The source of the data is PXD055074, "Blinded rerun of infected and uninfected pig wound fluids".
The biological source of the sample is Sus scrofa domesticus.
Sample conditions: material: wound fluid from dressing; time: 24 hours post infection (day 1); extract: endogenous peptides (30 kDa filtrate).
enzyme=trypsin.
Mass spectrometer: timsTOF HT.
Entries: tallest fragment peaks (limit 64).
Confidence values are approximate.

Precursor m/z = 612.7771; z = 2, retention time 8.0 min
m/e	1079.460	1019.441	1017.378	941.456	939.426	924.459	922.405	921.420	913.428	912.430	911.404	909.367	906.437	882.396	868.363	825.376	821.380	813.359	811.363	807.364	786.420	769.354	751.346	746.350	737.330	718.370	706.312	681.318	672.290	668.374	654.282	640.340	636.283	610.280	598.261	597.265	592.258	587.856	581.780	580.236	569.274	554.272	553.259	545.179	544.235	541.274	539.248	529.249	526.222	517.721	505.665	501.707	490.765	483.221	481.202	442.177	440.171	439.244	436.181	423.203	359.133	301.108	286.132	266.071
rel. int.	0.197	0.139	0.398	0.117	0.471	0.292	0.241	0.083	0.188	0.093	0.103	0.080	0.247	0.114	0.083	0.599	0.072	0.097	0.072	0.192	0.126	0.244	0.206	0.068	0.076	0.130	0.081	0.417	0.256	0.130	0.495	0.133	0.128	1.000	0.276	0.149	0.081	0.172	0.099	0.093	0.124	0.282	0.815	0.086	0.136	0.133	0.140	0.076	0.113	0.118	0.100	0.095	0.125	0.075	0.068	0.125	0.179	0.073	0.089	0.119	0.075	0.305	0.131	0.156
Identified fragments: 526.222 b_7-H2O, 544.235 b_7, 553.259 y_5, 654.282 b_8-H2O, 672.290 b_8, 681.318 y_6, 807.364 y_8-H2O, 825.376 y_8
Call: SASGPGSQFASTQ, probability 50%; or something else, probability 50%
Neutral mass: 1223.540 Da